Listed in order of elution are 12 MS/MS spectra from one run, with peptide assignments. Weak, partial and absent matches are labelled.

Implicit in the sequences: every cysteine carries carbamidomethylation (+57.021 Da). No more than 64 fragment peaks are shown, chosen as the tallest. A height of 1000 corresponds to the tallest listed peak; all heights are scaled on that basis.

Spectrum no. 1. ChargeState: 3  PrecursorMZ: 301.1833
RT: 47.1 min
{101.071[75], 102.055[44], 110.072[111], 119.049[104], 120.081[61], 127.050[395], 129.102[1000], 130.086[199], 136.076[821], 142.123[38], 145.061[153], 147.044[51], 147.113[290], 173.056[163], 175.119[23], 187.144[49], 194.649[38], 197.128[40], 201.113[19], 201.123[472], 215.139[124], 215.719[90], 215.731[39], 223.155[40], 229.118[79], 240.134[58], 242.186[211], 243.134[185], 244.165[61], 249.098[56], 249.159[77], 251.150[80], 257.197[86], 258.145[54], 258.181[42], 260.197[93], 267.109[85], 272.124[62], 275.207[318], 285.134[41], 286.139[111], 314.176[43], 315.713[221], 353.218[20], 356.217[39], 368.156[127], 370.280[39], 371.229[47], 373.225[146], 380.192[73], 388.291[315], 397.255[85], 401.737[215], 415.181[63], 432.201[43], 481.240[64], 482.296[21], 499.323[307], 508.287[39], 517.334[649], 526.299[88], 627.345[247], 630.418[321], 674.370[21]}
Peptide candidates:
1) VGDIELKK	firm, 98%
Explained peaks: y1 (147.113), y2 (275.207), y3 (388.291), y3(2+) (194.649), y4 (517.334), y5 (630.418), y5(2+) (315.713), y6(2+) (373.225), y7(2+) (401.737), b3 (272.124), y1-NH3 (130.086), y2-H2O (257.197), y2-NH3 (258.181), y3-H2O (370.280), y4-H2O (499.323), a2 (129.102), int(GD-CO) (145.061), int(GD) (173.056), int(DI-CO) (201.123), int(IE-CO) (215.139), int(DI) (229.118), int(LK) (242.186), int(IE) (243.134), int(GDI) (286.139), int(ELK-H2O) (353.218), int(IEL) (356.217), int(ELK) (371.229), int(GDIE) (415.181), immonium E (102.055)

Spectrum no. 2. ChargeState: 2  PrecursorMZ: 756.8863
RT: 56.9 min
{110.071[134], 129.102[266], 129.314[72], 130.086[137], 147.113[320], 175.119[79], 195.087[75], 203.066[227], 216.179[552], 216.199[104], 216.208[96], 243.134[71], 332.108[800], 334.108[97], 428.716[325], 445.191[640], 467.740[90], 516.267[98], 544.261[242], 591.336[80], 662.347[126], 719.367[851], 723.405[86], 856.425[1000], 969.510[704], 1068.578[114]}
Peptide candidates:
1) SDELVLHGGGNTSVK	firm, 99%
Explained peaks: y1 (147.113), y7 (662.347), y8 (719.367), y9 (856.425), y9(2+) (428.716), y10 (969.510), y11 (1068.578), y12(2+) (591.336), b2 (203.066), b3 (332.108), b4 (445.191), b5 (544.261), y1-H2O (129.102), y1-NH3 (130.086), a5 (516.267), int(HG) (195.087), int(EL) (243.134), immonium H (110.071)

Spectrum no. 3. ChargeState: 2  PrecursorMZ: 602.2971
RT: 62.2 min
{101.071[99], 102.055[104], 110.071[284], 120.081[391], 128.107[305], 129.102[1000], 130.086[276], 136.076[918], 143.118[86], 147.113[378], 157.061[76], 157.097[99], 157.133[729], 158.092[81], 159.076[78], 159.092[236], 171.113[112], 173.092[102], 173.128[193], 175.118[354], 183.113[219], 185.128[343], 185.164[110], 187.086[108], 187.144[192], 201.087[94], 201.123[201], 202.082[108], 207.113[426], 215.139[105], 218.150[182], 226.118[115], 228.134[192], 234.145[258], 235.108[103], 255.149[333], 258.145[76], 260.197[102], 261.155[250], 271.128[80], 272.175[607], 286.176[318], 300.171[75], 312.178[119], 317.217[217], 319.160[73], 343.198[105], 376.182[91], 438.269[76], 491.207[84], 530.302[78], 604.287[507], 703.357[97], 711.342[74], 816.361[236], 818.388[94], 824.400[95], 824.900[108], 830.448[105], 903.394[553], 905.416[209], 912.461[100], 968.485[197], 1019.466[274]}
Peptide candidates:
1) ALNSDVLDNDK	firm, 99%
Explained peaks: y1 (147.113), y3 (376.182), y4 (491.207), y5 (604.287), y6 (703.357), y7 (818.388), y8 (905.416), y9 (1019.466), b2 (185.128), y1-H2O (129.102), y1-NH3 (130.086), a2 (157.133)

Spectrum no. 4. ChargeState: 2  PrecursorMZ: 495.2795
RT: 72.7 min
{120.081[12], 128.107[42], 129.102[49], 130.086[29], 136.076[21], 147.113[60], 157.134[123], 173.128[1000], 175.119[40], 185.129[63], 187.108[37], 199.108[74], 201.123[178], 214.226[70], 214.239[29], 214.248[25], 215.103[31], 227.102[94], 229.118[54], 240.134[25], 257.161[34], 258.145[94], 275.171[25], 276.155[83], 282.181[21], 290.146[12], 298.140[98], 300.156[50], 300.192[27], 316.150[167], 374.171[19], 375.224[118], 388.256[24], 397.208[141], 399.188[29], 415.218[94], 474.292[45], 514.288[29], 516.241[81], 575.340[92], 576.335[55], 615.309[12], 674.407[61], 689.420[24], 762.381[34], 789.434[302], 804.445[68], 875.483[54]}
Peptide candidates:
1) SIDVTVVEK	firm, 99%
Explained peaks: y1 (147.113), y2 (276.155), y3 (375.224), y4 (474.292), y5 (575.340), y6 (674.407), y7 (789.434), b2 (201.123), b3 (316.150), b4 (415.218), y1-H2O (129.102), y1-NH3 (130.086), y2-H2O (258.145), b3-H2O (298.140), b4-H2O (397.208), a2 (173.128), int(DV-CO) (187.108), int(DV) (215.103), int(ID) (229.118), int(VTV-H2O) (282.181), int(VTV) (300.192)

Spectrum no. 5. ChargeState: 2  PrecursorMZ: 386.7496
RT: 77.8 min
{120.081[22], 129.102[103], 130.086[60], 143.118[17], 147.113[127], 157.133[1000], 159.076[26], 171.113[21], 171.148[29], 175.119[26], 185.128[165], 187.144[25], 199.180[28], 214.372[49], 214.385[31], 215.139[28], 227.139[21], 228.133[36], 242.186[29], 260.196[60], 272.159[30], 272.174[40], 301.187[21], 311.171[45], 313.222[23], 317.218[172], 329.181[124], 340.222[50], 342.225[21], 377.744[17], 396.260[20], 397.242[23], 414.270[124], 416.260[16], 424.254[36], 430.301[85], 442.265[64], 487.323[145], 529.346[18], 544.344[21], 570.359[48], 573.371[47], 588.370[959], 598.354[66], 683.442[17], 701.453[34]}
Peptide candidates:
1) AITGLGLK	firm, 98%
Explained peaks: y1 (147.113), y2 (260.196), y3 (317.218), y4 (430.301), y5 (487.323), y6 (588.370), y7 (701.453), b2 (185.128), y1-H2O (129.102), y1-NH3 (130.086), y2-H2O (242.186), y6-H2O (570.359), y7-H2O (683.442), y7-H2O(2+) (342.225), a2 (157.133), p-H2O(2+) (377.744), int(GL-CO) (143.118), int(TG) (159.076), int(GL) (171.113), int(IT-CO) (187.144), int(IT) (215.139), int(GLG) (228.133), int(ITG) (272.159), int(TGLG) (329.181)

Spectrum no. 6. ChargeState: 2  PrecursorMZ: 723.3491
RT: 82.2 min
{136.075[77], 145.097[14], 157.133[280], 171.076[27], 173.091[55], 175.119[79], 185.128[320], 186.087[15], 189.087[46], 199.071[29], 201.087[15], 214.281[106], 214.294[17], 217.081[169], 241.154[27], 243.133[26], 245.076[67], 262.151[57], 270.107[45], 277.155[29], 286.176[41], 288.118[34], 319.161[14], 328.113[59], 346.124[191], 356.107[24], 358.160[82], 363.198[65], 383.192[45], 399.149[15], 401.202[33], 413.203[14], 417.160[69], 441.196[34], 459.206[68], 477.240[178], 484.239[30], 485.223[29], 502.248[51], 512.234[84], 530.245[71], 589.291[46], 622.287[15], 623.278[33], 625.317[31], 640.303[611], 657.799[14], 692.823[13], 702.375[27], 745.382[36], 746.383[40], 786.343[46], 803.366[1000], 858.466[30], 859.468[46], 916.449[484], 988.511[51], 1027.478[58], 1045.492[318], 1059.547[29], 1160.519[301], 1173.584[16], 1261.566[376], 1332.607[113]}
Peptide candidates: unknown

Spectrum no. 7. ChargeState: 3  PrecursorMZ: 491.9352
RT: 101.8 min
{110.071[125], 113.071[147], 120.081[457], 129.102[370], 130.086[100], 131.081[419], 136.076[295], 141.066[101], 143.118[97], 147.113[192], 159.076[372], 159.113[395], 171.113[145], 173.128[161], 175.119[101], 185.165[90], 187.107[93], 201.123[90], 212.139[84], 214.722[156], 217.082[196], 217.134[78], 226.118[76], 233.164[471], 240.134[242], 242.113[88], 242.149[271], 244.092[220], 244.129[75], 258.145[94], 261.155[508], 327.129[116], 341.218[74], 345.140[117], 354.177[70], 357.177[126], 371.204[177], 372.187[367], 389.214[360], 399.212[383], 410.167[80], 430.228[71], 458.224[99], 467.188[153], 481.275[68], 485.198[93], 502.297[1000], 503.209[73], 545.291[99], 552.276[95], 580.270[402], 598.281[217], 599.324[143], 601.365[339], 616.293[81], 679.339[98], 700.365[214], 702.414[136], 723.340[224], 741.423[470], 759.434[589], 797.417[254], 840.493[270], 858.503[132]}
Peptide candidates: none found

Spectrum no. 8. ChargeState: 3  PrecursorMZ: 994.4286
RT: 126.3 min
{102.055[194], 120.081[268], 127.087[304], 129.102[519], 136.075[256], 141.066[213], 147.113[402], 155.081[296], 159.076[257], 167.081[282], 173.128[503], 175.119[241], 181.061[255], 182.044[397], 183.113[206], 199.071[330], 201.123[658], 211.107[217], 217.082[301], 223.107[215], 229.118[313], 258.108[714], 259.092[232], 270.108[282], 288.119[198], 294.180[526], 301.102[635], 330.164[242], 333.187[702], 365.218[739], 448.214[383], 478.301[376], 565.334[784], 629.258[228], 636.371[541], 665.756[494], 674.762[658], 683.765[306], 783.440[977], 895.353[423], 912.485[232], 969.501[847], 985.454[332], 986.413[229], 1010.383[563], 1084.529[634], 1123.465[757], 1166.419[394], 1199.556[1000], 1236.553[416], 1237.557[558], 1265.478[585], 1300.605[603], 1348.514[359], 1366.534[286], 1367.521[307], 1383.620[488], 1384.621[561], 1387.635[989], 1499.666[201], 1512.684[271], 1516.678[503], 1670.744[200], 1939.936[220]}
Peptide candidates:
1) GTMMDDEEQEVTVESTDDGEFASLAFK	good, 90%
Explained peaks: y1 (147.113), y2 (294.180), y3 (365.218), y3(2+) (183.113), y4 (478.301), y5 (565.334), y6 (636.371), y7 (783.440), y8 (912.485), y9 (969.501), y10 (1084.529), y11 (1199.556), y12 (1300.605), y13 (1387.635), y14 (1516.678), b2 (159.076), y1-H2O (129.102), b2-H2O (141.066), int(VT-CO) (173.128), int(ES-H2O) (199.071), int(VT) (201.123), int(EV-H2O) (211.107), int(ES) (217.082), int(EV) (229.118), int(EQ) (258.108), int(EE) (259.092), int(EVT) (330.164), immonium E (102.055), immonium F (120.081)

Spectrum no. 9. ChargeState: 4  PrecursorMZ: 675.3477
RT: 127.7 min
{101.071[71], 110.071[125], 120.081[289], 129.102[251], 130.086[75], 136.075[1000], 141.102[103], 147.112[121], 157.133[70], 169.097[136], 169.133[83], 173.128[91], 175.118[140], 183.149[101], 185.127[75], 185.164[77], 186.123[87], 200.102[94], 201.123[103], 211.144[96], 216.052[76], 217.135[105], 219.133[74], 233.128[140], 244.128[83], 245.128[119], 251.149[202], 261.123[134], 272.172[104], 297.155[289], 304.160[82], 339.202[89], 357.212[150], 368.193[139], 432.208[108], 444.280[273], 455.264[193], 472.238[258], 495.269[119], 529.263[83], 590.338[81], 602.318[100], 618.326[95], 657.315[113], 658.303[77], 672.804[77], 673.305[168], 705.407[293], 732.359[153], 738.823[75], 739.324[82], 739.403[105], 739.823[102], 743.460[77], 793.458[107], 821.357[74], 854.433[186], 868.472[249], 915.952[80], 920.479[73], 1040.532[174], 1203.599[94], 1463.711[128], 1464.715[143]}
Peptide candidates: unidentified

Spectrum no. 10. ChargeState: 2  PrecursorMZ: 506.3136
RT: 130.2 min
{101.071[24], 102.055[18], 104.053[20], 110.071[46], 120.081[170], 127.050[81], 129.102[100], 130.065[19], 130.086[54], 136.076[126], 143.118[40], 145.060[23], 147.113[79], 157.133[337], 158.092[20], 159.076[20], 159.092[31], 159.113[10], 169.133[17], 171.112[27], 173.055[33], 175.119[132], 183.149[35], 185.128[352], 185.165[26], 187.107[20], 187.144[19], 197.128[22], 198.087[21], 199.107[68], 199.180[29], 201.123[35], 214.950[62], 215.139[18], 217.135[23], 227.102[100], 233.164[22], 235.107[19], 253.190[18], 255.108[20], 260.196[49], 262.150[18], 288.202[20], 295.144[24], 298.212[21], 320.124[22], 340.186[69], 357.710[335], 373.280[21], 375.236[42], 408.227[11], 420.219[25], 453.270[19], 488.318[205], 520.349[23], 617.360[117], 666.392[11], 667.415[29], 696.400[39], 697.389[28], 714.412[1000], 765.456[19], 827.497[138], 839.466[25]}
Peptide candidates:
1) AIIPELISR	firm, 98%
Explained peaks: y1 (175.119), y2 (262.150), y3 (375.236), y4 (488.318), y5 (617.360), y6 (714.412), y6(2+) (357.710), y7 (827.497), b2 (185.128), b3 (298.212), y1-NH3 (158.092), y6-H2O (696.400), y6-NH3 (697.389), a2 (157.133), int(PE-CO) (199.107), int(IS) (201.123), int(PE) (227.102), int(IPE) (340.186), int(IIPE) (453.270), immonium E (102.055)

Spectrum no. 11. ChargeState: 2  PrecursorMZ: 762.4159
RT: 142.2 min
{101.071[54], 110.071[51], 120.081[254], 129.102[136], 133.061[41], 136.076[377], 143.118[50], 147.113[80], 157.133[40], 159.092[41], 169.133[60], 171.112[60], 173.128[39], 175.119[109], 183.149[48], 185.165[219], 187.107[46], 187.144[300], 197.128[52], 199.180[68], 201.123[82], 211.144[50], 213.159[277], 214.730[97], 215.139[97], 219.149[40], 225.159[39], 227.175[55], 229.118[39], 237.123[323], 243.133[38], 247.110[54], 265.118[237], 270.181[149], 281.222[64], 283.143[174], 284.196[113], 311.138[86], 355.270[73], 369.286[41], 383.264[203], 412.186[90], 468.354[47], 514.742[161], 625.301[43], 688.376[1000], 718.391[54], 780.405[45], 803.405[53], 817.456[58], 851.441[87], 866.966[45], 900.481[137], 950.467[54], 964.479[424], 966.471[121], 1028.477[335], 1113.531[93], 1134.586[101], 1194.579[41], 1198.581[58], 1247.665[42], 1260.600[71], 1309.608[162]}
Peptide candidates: no confident match

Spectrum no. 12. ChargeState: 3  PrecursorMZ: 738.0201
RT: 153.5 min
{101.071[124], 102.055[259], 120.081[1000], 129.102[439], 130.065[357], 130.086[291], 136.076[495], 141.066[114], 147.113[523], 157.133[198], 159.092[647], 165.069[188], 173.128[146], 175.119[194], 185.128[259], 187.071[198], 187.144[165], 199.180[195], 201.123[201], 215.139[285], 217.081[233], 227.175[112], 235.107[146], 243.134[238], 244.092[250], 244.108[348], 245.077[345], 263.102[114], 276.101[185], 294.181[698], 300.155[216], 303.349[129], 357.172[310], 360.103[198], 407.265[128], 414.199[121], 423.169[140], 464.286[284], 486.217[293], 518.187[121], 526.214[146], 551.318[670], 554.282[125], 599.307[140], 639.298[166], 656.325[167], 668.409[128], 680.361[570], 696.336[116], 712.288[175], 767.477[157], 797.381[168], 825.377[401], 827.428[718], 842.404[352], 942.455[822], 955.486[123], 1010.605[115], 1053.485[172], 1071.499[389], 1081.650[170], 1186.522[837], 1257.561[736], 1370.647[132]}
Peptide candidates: unknown

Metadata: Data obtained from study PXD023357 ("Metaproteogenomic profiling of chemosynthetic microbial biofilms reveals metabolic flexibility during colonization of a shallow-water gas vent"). Experimental condition: organism: microbial mat metagenome (Epsilon- and Gammaproteobacteria); material: filamentous microbial biofilm; setting: shallow-water marine gas vent, about 3 m depth; extract: total protein, Laemmli buffer and urea, in-gel trypsin digest; method: label-free nanoLC-MS/MS, C18, Q Exactive HF, data-dependent acquisition. Enzyme: trypsin.